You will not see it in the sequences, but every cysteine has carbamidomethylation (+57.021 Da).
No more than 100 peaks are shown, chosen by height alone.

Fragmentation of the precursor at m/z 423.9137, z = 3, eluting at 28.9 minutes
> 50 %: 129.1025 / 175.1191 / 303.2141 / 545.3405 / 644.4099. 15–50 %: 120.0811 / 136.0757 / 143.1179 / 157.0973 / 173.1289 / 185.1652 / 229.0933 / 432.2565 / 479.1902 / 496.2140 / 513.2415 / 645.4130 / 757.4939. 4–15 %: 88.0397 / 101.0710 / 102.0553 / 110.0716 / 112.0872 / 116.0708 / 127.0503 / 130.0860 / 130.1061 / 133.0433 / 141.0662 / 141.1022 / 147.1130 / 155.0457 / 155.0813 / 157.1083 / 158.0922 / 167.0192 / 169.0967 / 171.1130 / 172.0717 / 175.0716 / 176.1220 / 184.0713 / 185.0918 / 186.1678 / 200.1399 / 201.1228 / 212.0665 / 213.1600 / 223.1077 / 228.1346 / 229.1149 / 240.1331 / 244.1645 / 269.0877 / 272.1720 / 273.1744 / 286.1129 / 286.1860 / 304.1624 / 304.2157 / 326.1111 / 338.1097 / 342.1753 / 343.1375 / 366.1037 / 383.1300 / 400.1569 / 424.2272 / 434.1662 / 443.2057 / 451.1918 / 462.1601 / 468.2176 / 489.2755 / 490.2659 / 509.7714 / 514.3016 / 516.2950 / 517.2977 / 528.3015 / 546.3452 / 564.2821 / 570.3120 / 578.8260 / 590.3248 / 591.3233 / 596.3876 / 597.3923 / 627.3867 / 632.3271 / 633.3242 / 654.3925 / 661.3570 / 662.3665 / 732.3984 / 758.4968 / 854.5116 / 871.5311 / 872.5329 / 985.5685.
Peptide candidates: {"LGNNNIVLEKR": "99%"}
PTMs: none
Formula: C54H96N18O17
Calculated monoisotopic mass: 1268.7201 Da
Backbone bonds with an ion: 9 of 10
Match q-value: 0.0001
Order not shown by the fragments: none
Explained peaks:
102.0553: immonium E
112.0872: immonium R-NH3
143.1179: a2
157.1083: y1-H2O
158.0922: y1-NH3
171.1130: b2
172.0717: int GN
175.1191: y1
176.1220: y1 13C
185.1652: int IV-CO
200.1399: int NI-CO
213.1600: int IV
228.1346: int NI
229.0933: int NN
273.1744: y4++
286.1129: int GNN
286.1860: y2-NH3
303.2141: y2
304.2157: y2 13C
342.1753: int NNI
343.1375: int NNN
400.1569: int GNNN
432.2565: y3
496.2140: b5-NH3
513.2415: b5
545.3405: y4
546.3452: y4 13C
570.3120: y10-NH3++
578.8260: y10++
627.3867: y5-NH3
644.4099: y5
645.4130: y5 13C
757.4939: y6
758.4968: y6 13C
854.5116: y7-NH3
871.5311: y7
872.5329: y7 13C

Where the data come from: The proteins underwent trypsin digestion. The measurements used Q Exactive as the mass spectrometer and HCD for fragmentation.